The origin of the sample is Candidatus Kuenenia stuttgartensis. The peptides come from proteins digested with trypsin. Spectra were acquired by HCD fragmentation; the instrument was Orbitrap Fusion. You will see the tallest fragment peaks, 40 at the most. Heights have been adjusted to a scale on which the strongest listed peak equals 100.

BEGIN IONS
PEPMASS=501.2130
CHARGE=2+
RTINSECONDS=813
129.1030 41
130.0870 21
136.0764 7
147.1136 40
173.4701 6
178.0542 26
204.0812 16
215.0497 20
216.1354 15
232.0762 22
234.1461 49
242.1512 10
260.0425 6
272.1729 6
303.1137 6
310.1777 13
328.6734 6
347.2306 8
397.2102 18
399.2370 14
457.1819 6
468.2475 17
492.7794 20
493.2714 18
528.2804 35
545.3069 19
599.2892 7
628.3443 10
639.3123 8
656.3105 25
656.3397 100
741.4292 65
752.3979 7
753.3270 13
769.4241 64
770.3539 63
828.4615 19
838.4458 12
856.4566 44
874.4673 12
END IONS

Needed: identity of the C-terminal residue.
Residue: lysine (K).

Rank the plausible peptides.
AC[+57.0215]NGMASYK - 0.99

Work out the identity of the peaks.
129.1030 y1-18 | 130.0870 y1-17 | 136.0764 Y immonium | 147.1136 y1 | 204.0812 a2 | 232.0762 b2 | 303.1137 int(NGM) | 310.1777 y2 | 397.2102 y3 | 457.1819 y8-17(2+) | 468.2475 y4 | 599.2892 y5 | 656.3105 y6 | 753.3270 y7-17 | 770.3539 y7
Likely interfering peptide: RIEEQLSK/2 at m/z 501.78, with 234.1461 y2 | 347.2306 y3 | 399.2370 b3 | 528.2804 b4 | 656.3397 b5 | 769.4241 b6 | 856.4566 b7